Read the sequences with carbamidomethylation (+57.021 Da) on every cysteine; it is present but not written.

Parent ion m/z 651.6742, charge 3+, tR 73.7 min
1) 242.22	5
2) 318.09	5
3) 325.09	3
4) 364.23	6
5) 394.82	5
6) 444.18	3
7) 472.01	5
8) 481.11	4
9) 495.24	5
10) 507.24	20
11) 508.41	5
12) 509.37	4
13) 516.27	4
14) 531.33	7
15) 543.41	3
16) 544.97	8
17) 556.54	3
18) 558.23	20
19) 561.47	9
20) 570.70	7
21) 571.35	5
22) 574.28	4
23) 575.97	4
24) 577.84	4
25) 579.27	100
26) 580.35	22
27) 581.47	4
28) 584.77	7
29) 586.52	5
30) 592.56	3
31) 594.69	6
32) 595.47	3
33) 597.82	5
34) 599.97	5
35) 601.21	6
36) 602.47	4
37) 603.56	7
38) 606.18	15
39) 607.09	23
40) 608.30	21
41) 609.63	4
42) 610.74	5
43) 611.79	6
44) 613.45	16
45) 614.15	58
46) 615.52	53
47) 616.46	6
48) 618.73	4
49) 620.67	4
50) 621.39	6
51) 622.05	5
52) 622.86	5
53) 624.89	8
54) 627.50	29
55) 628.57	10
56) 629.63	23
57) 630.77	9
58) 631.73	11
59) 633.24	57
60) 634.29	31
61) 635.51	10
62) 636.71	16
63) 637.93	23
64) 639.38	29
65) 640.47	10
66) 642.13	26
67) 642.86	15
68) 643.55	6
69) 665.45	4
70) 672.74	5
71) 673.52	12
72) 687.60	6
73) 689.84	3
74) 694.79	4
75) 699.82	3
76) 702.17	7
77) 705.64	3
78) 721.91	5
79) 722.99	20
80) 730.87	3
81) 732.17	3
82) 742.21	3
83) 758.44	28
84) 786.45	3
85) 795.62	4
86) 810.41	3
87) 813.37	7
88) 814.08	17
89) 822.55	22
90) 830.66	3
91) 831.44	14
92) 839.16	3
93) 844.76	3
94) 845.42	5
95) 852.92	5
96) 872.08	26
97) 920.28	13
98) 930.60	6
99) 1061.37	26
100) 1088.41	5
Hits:
1) IPVQAVWAGWGHASENPK(+6)	99%
Modifications: a heavy SILAC label on K18
Share of listed intensity explained: 27%
Bond coverage: 8 of 17
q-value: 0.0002
Ions assigned: 364.23 is y3, 507.24 is y9-18^2, 614.15 is y17^3, 633.24 is y6-18, 634.29 is y6-18 13C, 642.86 is b12-18^2, 673.52 is y12^2, 722.99 is y13^2, 758.44 is y14^2, 822.55 is y15^2, 845.42 is y8, 872.08 is y16^2, 920.28 is y17^2

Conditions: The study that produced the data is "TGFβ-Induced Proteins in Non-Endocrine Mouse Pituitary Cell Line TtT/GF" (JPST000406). Source species: Mus musculus. Conditions of this sample: strain: TtT/GF; material: cultured cells; silac mix: vehicle (light) and TGFβ (heavy); fraction: fraction 16. Cleaved with trypsin. MS instrument: LTQ Orbitrap. Low-resolution MS/MS; allow 0.5 m/z on fragment masses.